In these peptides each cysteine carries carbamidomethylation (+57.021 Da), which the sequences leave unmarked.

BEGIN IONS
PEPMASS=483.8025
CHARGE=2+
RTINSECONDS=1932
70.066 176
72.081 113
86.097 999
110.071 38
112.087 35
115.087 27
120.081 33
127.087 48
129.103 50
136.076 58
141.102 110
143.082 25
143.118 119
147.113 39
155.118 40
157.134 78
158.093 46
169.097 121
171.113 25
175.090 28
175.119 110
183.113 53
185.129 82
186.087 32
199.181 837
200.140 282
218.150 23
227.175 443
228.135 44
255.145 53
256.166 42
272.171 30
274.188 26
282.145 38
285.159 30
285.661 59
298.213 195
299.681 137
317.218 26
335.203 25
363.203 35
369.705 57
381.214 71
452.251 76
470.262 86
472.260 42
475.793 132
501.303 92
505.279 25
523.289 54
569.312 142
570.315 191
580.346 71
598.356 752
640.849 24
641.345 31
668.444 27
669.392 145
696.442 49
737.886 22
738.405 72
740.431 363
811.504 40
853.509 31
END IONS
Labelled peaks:
- y1, 147.113
- y2, 218.150
- y3, 317.218
- y5, 501.303
- y6, 598.356
- y6++, 299.681
- y7, 669.392
- y7++, 335.203
- y8, 740.431
- y9, 853.509
- b2, 227.175
- b3, 298.213
- y1-H2O, 129.103
- y2-H2O, 200.140
- y6-H2O, 580.346
- a2, 199.181
- int AA-CO, 115.087
- int AP-CO, 141.102
- int AA, 143.082
- int VA-CO, 143.118
- int LA-CO, 157.134
- int AP, 169.097
- int VA, 171.113
- int LA, 185.129
- int LAA, 256.166
- int PPS, 282.145
- int PPSV, 381.214
- int PPSVA, 452.251
- imm. P, 70.066
- imm. V, 72.081
- imm. L/I, 86.097
Best match: LLAAPPSVAK [confident, 99%]
Chemical formula: C45H79N11O12; Theoretical neutral mass: 965.5910 Da; Intensity explained: 76%; Source protein: CspB (csp, Q0RB22); Taxon: Frankia alni; Precursor neutral mass: 965.590 Da; Residues whose order the peaks leave open: P6-S7

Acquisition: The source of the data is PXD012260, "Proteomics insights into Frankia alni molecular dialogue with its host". This sample is of Frankia alni ACN14a origin. Sample details: strain: ACN14a. Proteins were digested with trypsin. Instrument for these spectra: Q Exactive.